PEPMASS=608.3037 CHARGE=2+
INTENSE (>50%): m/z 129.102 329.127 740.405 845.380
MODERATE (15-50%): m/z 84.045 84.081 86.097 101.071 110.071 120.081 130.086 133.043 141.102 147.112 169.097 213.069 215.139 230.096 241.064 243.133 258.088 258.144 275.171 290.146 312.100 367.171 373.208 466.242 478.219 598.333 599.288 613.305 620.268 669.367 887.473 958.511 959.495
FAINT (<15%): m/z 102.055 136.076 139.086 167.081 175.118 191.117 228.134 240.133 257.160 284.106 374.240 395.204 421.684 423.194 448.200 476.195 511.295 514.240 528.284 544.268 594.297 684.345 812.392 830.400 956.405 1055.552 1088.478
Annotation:
* 329.127 = b3
* 740.405 = y7
* 129.102 = y1-H2O
* 887.473 = y8
* 84.081 = Imm-K-NH3
* 101.071 = Imm-Q
* 258.144 = y2-NH3
* 958.511 = y9
* 133.043 = a1
* 120.081 = Imm-F
* 84.045 = Imm-Q-NH3
* 110.071 = Imm-H
* 147.112 = y1
* 669.367 = y6
* 141.102 = PA-CO internal
* 169.097 = PA internal
* 598.333 = y5
* 258.088 = b2
* 275.171 = y2
* 599.288 = precursor-H2O++
* 367.171 = AASH internal
* 230.096 = a2
* 130.086 = y1-NH3
* 374.240 = y3
* 448.200 = a4
* 395.204 = ASHV internal
* 257.160 = y2-H2O
* 511.295 = y4
* 476.195 = b4
* 528.284 = y10++
* 421.684 = b8++
* 1055.552 = y10
* 228.134 = VQ internal
Peptide: C[Carbamidomethyl]PAFAASHVQK
Confidence: very likely, 90%
Could also be: none in contention
Modifications: carbamidomethylation on C1
Elemental formula: C53H82N16O15S
Bond coverage: 10 of 10
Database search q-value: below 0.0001
Protein: TOM70 (MEDL_47687, A0A8S3U2T2)
Residues: 227-237

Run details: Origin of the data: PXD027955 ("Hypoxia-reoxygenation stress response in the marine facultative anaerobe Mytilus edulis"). Origin (species): Mytilus edulis. The sample: material: digestive gland mitochondria; extract: phosphoprotein enrichment; treatment: normoxic control. Enzyme: trypsin. The experiment used Q Exactive as its mass spectrometer.